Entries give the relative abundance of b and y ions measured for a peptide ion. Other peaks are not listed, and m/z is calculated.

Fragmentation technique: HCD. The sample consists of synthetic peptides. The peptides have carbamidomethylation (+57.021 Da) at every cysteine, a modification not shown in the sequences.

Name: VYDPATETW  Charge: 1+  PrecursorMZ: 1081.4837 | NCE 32
205.097 35 y1
263.139 24 b2
306.145 95 y2
378.166 100 b3
435.187 5 y3
475.219 20 b4
536.235 9 y4
546.256 35 b5
607.272 2 y5
647.304 33 b6
704.325 87 y6
776.346 24 b7
877.394 7 b8

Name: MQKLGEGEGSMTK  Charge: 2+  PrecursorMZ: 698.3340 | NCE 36
147.113 17 y1
248.160 23 y2
260.106 54 b2
379.201 19 y3
388.201 5 b3
466.233 7 y4
501.285 26 b4
523.254 36 y5
568.784 24 y11^2
709.319 35 y7
838.361 8 y8
895.383 100 y9
1008.467 67 y10
1136.562 28 y11

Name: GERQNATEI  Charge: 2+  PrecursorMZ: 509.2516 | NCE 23
132.102 35 y1
187.071 3 b2
261.145 23 y2
328.659 4 b6^2
343.172 3 b3
362.192 13 y3
379.183 17 b7^2
443.704 62 b8^2
585.274 11 b5
656.311 47 b6
757.359 100 b7
831.432 4 y7
886.401 95 b8

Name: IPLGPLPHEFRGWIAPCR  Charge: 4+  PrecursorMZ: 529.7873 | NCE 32
175.119 4 y1
211.144 26 b2
216.605 1 y3^2
381.250 4 b4
432.202 9 y3
476.903 5 y11^3
478.302 10 b5
500.942 2 b13^3
503.239 9 y4
508.266 1 y8^2
509.254 45 y12^3
546.949 3 y13^3
579.300 15 y14^3
581.801 14 y9^2
591.386 1 b6
598.307 87 y15^3
616.324 2 y5
636.002 48 y16^3
646.322 19 y10^2
668.353 38 y17^3
714.851 23 y11^2
750.909 2 b13^2
763.378 100 y12^2
819.920 7 y13^2
859.424 2 y7
868.446 11 y14^2
896.957 43 y15^2
953.499 10 y16^2

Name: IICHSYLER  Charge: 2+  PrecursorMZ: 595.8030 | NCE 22
175.119 7 y1
227.175 14 b2
304.162 3 y2
387.206 13 b3
402.704 5 y6^2
417.246 2 y3
482.719 100 y7^2
524.265 7 b4
539.261 27 y8^2
580.309 6 y4
611.297 3 b5
667.341 19 y5
774.360 2 b6
804.400 26 y6
887.444 2 b7
964.431 42 y7
1016.487 6 b8
1077.515 2 y8